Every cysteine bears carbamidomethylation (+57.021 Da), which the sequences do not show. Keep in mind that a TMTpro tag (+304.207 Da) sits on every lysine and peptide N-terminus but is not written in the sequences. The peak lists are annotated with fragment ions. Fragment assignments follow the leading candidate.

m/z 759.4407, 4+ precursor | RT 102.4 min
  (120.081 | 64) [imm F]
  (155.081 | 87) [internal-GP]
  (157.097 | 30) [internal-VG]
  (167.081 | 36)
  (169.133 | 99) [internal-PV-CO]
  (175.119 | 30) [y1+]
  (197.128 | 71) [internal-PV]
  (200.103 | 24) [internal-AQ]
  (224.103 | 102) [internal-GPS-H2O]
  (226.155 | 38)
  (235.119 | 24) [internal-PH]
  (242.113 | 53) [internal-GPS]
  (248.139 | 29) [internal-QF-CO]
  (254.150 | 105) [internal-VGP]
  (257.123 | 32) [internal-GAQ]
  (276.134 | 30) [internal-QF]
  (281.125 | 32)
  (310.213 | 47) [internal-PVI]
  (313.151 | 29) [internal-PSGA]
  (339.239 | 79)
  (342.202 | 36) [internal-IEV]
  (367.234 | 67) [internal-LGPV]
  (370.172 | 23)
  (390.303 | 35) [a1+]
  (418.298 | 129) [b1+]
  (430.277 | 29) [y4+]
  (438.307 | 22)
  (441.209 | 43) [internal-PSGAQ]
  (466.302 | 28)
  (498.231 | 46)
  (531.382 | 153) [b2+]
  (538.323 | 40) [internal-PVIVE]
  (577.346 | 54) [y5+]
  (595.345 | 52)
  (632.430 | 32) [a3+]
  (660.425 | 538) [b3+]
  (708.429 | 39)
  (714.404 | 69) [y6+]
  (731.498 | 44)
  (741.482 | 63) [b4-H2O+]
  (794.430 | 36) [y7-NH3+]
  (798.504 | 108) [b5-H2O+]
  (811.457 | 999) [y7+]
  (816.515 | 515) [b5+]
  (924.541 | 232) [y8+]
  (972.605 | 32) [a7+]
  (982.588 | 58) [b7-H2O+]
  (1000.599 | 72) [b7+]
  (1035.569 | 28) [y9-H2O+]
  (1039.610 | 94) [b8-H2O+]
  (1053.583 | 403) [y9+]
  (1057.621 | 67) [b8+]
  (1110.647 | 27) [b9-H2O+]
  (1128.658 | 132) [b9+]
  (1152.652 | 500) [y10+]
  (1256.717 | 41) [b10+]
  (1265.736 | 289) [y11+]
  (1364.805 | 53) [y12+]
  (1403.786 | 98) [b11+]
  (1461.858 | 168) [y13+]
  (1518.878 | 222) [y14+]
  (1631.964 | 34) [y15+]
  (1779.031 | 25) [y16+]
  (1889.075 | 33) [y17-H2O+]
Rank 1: LIEVGPSGAQFLGPVIVEIPHFAALR
Certainty: confident
PTMs: only the fixed ones; Elemental formula: C137[13C]7H229N33[15N]2O36; Theoretical neutral mass: 3033.7340 Da; Precursor mass error: -0.1 ppm; Matched intensity: 94%; Backbone bonds with an ion: 21 of 25

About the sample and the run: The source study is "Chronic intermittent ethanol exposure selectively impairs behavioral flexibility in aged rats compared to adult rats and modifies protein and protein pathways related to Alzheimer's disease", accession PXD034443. In terms of species, the sample is from Rattus norvegicus. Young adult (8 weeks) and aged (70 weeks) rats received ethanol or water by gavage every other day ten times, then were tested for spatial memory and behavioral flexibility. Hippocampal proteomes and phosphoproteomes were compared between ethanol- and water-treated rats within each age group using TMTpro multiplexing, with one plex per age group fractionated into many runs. The sample was digested using trypsin. The mass spectrometer was Q Exactive HF.